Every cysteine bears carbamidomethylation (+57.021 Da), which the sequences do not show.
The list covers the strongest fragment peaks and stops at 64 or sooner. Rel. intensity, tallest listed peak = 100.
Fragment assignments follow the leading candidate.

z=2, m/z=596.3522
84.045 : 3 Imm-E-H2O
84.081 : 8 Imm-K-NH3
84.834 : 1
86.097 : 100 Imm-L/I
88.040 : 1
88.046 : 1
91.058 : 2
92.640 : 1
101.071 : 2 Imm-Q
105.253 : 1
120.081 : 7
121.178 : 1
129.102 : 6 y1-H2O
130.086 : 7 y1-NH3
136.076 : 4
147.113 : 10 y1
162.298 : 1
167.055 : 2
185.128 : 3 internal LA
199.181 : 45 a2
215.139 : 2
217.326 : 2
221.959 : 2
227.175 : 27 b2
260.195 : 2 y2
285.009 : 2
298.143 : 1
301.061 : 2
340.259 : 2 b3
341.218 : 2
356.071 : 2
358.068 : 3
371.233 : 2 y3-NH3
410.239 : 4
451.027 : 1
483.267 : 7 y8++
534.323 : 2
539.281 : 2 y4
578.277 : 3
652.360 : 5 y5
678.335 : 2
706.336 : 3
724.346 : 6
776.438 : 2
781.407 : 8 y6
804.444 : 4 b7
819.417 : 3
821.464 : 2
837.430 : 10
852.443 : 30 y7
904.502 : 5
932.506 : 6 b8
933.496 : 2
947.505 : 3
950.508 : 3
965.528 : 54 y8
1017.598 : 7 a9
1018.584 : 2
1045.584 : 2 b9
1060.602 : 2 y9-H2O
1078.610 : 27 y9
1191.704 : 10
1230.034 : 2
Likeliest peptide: ILLAELEQLK with a sodium ion in place of a proton (+21.982 Da) (unlocalised) (prob. 90%)
Protein's organism: Rattus norvegicus
Measured neutral mass: 1190.690 Da

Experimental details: Sample organism: Rattus norvegicus. Sample details: material: bone marrow mesenchymal stem cells (lysate); pull-down: anti-IPO7 antibody; extract: immunoprecipitate. The proteins underwent trypsin digestion. Mass spectrometer used: Q Exactive. The software merged each recognised isotope cluster into one peak at charge 1.